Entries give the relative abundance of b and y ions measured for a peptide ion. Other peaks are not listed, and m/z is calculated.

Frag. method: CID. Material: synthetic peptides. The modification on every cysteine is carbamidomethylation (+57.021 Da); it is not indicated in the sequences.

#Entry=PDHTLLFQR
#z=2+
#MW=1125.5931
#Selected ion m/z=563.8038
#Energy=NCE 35
m/z | intensité | attribution
---: | ---: | ---:
175.119 | 6 | y1
213.087 | 3 | b2
226.100 | 2 | b4^2
303.178 | 6 | y2
350.146 | 8 | b3
389.235 | 5 | y6^2
412.719 | 3 | b7^2
450.246 | 30 | y3
451.194 | 12 | b4
457.764 | 100 | y7^2
476.748 | 6 | b8^2
515.277 | 15 | y8^2
676.414 | 30 | y5
677.362 | 25 | b6
777.462 | 42 | y6
824.430 | 7 | b7
914.521 | 15 | y7
952.489 | 6 | b8
1029.548 | 1 | y8
END

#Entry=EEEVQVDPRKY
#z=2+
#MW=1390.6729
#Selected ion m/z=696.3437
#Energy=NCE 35
m/z | intensité | attribution
---: | ---: | ---:
259.092 | 2 | b2
310.176 | 1 | y2
339.682 | 2 | y5^2
388.135 | 5 | b3
453.246 | 2 | y7^2
487.203 | 3 | b4
502.780 | 7 | y8^2
563.330 | 100 | y4
567.301 | 9 | y9^2
605.807 | 5 | b10^2
615.262 | 7 | b5
631.822 | 5 | y10^2
678.357 | 17 | y5
714.330 | 3 | b6
777.425 | 8 | y6
829.357 | 9 | b7
905.484 | 17 | y7
1004.552 | 4 | y8
1082.511 | 2 | b9
1133.595 | 1 | y9
END

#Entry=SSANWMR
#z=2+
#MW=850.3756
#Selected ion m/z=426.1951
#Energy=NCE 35
m/z | intensité | attribution
---: | ---: | ---:
175.071 | 43 | b2
246.108 | 4 | b3
306.159 | 27 | y2
339.163 | 14 | y5^2
360.151 | 18 | b4
382.679 | 11 | y6^2
492.239 | 32 | y3
546.231 | 8 | b5
606.282 | 49 | y4
677.271 | 100 | b6
764.351 | 4 | y6
END

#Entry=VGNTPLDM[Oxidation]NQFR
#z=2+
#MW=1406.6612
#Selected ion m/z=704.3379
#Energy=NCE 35
m/z | intensité | attribution
---: | ---: | ---:
271.140 | 3 | b3
322.187 | 6 | y2
372.188 | 19 | b4
450.246 | 4 | y3
518.748 | 29 | y8^2
564.289 | 16 | y4
569.271 | 11 | y9^2
582.325 | 5 | b6
626.293 | 5 | y10^2
654.804 | 7 | y11^2
697.352 | 3 | b7
711.324 | 8 | y5
826.351 | 19 | y6
844.387 | 2 | b8
939.435 | 6 | y7
958.430 | 1 | b9
1036.488 | 100 | y8
1086.488 | 3 | b10
1137.536 | 8 | y9
1233.557 | 2 | b11
END

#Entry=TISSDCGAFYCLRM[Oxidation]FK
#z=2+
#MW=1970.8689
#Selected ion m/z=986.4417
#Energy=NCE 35
m/z | intensité | attribution
---: | ---: | ---:
441.217 | 3 | y3
504.230 | 5 | b5
597.318 | 9 | y4
626.304 | 2 | y9^2
654.815 | 2 | y10^2
664.261 | 1 | b6
710.402 | 7 | y5
721.282 | 3 | b7
734.830 | 100 | y11^2
766.337 | 2 | b13^2
792.319 | 8 | b8
835.860 | 9 | y13^2
839.855 | 4 | b14^2
870.432 | 33 | y6
879.376 | 85 | y14^2
913.389 | 5 | b15^2
935.918 | 5 | y15^2
939.388 | 5 | b9
1033.496 | 27 | y7
1102.451 | 3 | b10
1180.564 | 25 | y8
1251.601 | 8 | y9
1308.623 | 10 | y10
1375.566 | 5 | b12
1468.653 | 17 | y11
1531.667 | 13 | b13
1583.680 | 5 | y12
1670.712 | 1 | y13
1678.702 | 2 | b14
1757.744 | 4 | y14
1825.771 | 2 | b15
END

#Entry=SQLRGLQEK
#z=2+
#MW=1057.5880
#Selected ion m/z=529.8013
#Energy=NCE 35
m/z | intensité | attribution
---: | ---: | ---:
216.098 | 17 | b2
243.145 | 3 | b4^2
259.153 | 3 | y4^2
271.656 | 4 | b5^2
276.155 | 18 | y2
328.198 | 3 | b6^2
329.182 | 4 | b3
365.714 | 3 | y6^2
392.227 | 5 | b7^2
404.214 | 7 | y3
422.256 | 14 | y7^2
456.749 | 9 | b8^2
485.283 | 29 | b4
486.285 | 12 | y8^2
517.298 | 7 | y4
542.305 | 6 | b5
574.320 | 17 | y5
655.389 | 39 | b6
730.421 | 14 | y6
783.447 | 99 | b7
843.505 | 23 | y7
912.490 | 100 | b8
END

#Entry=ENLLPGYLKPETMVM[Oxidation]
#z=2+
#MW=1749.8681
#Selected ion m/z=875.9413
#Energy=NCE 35
m/z | intensité | attribution
---: | ---: | ---:
265.122 | 2 | y2
357.177 | 16 | b3
470.261 | 14 | b4
497.210 | 1 | y4
641.315 | 22 | y11^2
697.857 | 5 | y12^2
723.305 | 13 | y6
743.884 | 5 | b13^2
754.399 | 6 | y13^2
787.398 | 7 | b7
793.418 | 10 | b14^2
811.420 | 2 | y14^2
851.400 | 12 | y7
900.483 | 5 | b8
964.484 | 9 | y8
1028.578 | 5 | b9
1127.547 | 2 | y9
1184.569 | 5 | y10
1254.673 | 2 | b11
1281.622 | 100 | y11
1394.706 | 2 | y12
1486.761 | 5 | b13
1585.829 | 4 | b14
END

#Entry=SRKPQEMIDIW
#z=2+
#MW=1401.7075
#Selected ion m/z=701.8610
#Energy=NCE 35
m/z | intensité | attribution
---: | ---: | ---:
205.097 | 2 | y1
244.140 | 3 | b2
318.181 | 9 | y2
372.235 | 5 | b3
429.219 | 8 | b7^2
469.288 | 1 | b4
485.761 | 30 | b8^2
543.274 | 79 | b9^2
546.292 | 1 | y4
597.347 | 6 | b5
599.816 | 100 | b10^2
677.333 | 1 | y5
726.389 | 7 | b6
857.430 | 10 | b7
970.514 | 21 | b8
1031.487 | 2 | y8
1085.541 | 23 | b9
1159.582 | 2 | y9
1198.625 | 5 | b10
END